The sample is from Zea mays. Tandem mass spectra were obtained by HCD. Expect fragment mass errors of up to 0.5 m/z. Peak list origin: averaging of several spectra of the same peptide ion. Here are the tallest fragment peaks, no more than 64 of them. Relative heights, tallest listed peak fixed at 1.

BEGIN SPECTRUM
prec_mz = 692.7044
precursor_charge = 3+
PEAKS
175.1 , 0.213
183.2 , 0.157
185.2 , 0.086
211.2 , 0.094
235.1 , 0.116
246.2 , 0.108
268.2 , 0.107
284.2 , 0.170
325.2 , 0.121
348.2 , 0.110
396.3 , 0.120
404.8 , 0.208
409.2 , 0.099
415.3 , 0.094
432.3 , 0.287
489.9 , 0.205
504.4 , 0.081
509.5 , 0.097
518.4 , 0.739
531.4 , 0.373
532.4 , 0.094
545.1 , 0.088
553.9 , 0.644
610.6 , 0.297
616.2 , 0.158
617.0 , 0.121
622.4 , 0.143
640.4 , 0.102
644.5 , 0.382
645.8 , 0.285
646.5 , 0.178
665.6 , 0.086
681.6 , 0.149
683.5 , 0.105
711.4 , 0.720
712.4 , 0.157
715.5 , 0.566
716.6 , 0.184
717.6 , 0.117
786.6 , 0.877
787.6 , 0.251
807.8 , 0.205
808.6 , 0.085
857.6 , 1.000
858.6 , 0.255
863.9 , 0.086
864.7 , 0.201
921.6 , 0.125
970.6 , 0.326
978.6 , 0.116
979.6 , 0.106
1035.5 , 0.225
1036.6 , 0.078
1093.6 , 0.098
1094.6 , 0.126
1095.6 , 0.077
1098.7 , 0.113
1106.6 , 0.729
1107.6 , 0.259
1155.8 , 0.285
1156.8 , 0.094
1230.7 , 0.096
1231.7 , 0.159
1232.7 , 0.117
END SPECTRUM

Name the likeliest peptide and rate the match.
{"HGDVSGSAPLGGALAAALVWAR": "high, 99%"}

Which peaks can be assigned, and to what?
175.1 (y1) | 246.2 (y2) | 432.3 (y3) | 531.4 (y4) | 644.5 (y5) | 715.5 (y6) | 786.6 (y7) | 857.6 (y8) | 970.6 (y9) | 1098.7 (y11) | 1155.8 (y12) | 683.5 (y14++) | 409.2 (b4) | 640.4 (b7) | 711.4 (b8) | 808.6 (b9) | 404.8 (b9++) | 921.6 (b10) | 978.6 (b11) | 489.9 (b11++) | 1035.5 (b12) | 518.4 (b12++) | 1106.6 (b13) | 553.9 (b13++) | 610.6 (b14++) | 645.8 (b15++) | 681.6 (b16++) | 415.3 (y3-NH3) | 509.5 (b12-H2O++) | 545.1 (b13-H2O++) | 532.4 (y4 13C) | 712.4 (b8 13C) | 716.6 (y6 13C) | 787.6 (y7 13C) | 858.6 (y8 13C) | 1036.6 (b12 13C) | 1107.6 (b13 13C) | 1156.8 (y12 13C)